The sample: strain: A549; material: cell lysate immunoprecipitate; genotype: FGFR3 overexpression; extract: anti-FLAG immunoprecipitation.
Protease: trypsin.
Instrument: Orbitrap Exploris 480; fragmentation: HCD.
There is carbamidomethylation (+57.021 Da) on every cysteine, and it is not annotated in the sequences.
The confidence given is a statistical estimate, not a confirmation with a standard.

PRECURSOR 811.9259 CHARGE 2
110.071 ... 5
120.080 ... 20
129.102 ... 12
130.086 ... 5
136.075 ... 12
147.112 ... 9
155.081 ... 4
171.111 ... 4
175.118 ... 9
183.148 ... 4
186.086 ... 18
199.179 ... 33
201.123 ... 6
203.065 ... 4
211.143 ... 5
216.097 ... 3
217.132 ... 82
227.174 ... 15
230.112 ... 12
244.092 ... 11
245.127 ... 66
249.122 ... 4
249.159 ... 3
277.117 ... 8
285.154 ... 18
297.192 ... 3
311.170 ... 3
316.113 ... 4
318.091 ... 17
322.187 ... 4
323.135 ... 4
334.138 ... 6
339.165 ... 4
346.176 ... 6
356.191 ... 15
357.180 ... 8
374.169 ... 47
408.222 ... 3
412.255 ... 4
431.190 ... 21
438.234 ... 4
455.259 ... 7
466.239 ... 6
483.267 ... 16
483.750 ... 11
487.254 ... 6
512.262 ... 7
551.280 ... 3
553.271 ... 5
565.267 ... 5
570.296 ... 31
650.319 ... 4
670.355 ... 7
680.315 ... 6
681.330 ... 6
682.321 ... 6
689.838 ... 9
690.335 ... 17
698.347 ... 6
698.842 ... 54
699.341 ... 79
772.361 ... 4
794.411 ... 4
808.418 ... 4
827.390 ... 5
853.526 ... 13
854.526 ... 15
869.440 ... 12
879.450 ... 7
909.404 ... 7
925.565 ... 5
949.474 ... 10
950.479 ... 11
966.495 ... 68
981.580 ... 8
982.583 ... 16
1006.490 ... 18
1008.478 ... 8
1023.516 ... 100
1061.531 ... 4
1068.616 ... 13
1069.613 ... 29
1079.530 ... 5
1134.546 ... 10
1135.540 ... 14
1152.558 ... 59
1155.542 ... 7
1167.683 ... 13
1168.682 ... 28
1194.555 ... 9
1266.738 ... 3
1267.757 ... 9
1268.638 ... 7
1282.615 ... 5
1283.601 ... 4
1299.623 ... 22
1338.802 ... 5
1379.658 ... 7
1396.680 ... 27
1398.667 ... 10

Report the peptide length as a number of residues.
It has 15 residues.

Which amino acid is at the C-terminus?
The residue is asparagine (N).

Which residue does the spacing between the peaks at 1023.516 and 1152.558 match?
Here the gap is 129.042, a match for glutamate (E) with its residue mass of 129.043.

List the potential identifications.
LLPFEGPGLESPRPN
Conf.: confident, 99%
Lower-ranked matches: none in contention

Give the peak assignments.
120.080 [immonium F], 155.081 [internal GP], 171.111 [internal GL], 183.148 [internal LP-CO], 199.179 [a2], 211.143 [internal LP], 217.132 [internal PF-CO], 227.174 [b2], 230.112 [y2], 245.127 [internal PF], 249.122 [internal FE-CO], 277.117 [internal FE], 334.138 [internal FEG], 374.169 [internal PFE], 431.190 [internal PFEG], 466.239 [y4-NH3], 483.267 [y4], 483.750 [y9²⁺], 487.254 [internal LPFE], 512.262 [y10²⁺], 553.271 [y5-NH3], 570.296 [y5], 650.319 [y12²⁺], 681.330 [y6-H2O], 689.838 [y13-H2O²⁺], 690.335 [y13-NH3²⁺], 698.842 [y13²⁺], 699.341 [y6], 794.411 [y7-H2O], 869.440 [y8], 949.474 [y9-NH3], 950.479 [y9-NH3+i], 966.495 [y9], 1006.490 [y10-NH3], 1023.516 [y10], 1134.546 [y11-H2O], 1135.540 [y11-NH3], 1152.558 [y11], 1299.623 [y12], 1379.658 [y13-NH3], 1396.680 [y13]